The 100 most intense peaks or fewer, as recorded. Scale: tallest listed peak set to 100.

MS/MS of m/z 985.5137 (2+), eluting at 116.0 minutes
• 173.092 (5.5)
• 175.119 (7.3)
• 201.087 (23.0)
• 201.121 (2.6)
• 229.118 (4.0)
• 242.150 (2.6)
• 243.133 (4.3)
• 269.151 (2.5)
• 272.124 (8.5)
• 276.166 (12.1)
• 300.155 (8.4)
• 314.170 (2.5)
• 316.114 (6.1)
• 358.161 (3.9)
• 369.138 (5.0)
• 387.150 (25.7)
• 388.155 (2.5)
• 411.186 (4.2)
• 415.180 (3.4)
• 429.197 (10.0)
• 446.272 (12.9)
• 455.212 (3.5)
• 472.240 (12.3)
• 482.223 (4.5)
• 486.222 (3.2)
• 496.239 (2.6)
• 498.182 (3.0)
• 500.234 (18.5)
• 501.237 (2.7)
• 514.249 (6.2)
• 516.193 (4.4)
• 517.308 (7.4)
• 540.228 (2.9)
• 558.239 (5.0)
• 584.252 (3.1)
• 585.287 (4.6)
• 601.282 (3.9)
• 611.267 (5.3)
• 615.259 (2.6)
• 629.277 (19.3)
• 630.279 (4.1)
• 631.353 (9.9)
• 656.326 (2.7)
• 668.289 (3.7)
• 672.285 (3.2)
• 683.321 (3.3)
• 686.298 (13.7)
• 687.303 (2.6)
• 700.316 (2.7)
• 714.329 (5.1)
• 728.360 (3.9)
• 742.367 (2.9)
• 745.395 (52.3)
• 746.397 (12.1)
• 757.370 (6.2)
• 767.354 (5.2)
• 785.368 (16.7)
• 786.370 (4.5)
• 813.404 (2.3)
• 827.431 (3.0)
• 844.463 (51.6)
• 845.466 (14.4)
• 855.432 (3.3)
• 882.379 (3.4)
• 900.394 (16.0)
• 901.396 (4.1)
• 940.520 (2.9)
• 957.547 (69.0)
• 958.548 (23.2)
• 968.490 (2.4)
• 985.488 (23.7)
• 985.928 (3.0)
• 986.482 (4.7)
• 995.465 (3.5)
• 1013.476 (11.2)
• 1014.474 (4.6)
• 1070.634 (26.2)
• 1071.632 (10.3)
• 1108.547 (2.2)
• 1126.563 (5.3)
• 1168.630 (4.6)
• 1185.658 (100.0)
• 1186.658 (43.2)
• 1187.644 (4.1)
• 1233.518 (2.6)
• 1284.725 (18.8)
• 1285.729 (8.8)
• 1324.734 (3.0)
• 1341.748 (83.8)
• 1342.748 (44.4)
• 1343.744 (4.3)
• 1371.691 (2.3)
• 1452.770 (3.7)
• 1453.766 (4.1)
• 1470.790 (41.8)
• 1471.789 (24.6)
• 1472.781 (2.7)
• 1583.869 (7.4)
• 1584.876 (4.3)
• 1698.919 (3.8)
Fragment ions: a(2) 173.09 | y(1) 175.12 | b(2) 201.09 | int(DL-28) 201.12 | int(DL) 229.12 | int(AGI) 242.15 | int(LE) 243.13 | b(3) 272.12 | y(2) 276.17 | int(ADL) 300.16 | int(EAD) 316.11 | int(DLE) 358.16 | b(4)-18 369.14 | b(4) 387.15 | b(4) iso1 388.16 | int(DLEG) 415.18 | int(EADL) 429.20 | y(4) 446.27 | a(5) 472.24 | b(5)-18 482.22 | b(5) 500.23 | b(5) iso1 501.24 | y(5) 517.31 | a(6) 601.28 | b(6)-18 611.27 | b(6) 629.28 | b(6) iso1 630.28 | y(6) 631.35 | b(7)-18 668.29 | b(7) 686.30 | b(7) iso1 687.30 | y(7) 745.40 | y(7) iso1 746.40 | a(8) 757.37 | b(8)-18 767.35 | b(8) 785.37 | b(8) iso1 786.37 | y(8)-17 827.43 | y(8) 844.46 | y(8) iso1 845.47 | b(9)-18 882.38 | b(9) 900.39 | b(9) iso1 901.40 | y(9)-17 940.52 | y(9) 957.55 | y(9) iso1 958.55 | a(10) 985.49 | b(10)-18 995.47 | b(10) 1013.48 | b(10) iso1 1014.47 | y(10) 1070.63 | y(10) iso1 1071.63 | b(11)-18 1108.55 | b(11) 1126.56 | y(11)-17 1168.63 | y(11) 1185.66 | y(11) iso1 1186.66 | y(12) 1284.73 | y(12) iso1 1285.73 | y(13) 1341.75 | y(13) iso1 1342.75 | y(13) iso2 1343.74 | y(14)-18 1452.77 | y(14)-17 1453.77 | y(14) 1470.79 | y(14) iso1 1471.79 | y(14) iso2 1472.78 | y(15) 1583.87 | y(15) iso1 1584.88
Candidate: AEADLEGVDILVNNAGITR
Estimated confidence: high, 99%
Modified residues: none | Theoretical neutral mass: 1969.0116 Da | Precursor mass error: +0.6 ppm | Bond coverage: 16 of 18 | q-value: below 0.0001 | Order taken from the database: A1-E2, G16-I17

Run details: enzyme=trypsin. MS instrument: Orbitrap Exploris 480 | fragmentation: HCD.